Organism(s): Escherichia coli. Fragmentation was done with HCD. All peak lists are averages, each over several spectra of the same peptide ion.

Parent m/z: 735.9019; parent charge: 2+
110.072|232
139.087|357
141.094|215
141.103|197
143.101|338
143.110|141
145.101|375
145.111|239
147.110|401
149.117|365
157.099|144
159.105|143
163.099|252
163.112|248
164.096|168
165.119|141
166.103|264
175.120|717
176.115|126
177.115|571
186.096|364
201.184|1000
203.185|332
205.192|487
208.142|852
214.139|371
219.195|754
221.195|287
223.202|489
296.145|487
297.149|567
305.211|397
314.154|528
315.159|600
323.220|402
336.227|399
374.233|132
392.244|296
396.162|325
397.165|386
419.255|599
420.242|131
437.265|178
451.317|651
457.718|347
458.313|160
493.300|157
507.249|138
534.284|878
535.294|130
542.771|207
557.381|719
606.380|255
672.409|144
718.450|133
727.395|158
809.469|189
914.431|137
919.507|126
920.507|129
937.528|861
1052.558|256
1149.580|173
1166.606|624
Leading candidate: [iTRAQ8plex]-NN[Deamidated]QHDVAIVR
Conf.: 0.99
Elemental formula: C55[13C]7H103N20[15N]O20; Monoisotopic mass: 1469.7893 Da; Share of listed intensity explained: 29%; Bond coverage: 8 of 9; From protein: 2-oxoglutarate dehydrogenase E1 component (sucA, P0AFG3); Position in protein: 835-844
What each peak is: 175.120 y1, 458.313 y4, 557.381 y5, 672.409 y6, 809.469 y7, 937.528 y8, 1052.558 y9, 419.255 b1, 534.284 b2, 914.431 b5, 457.718 b5²⁺, 507.249 b6²⁺, 542.771 b7²⁺, 919.507 y8-H2O, 920.507 y8-NH3, 727.395 prec-NH3²⁺, 110.072 Imm-H, 305.211 intact tag, 535.294 b2 M+1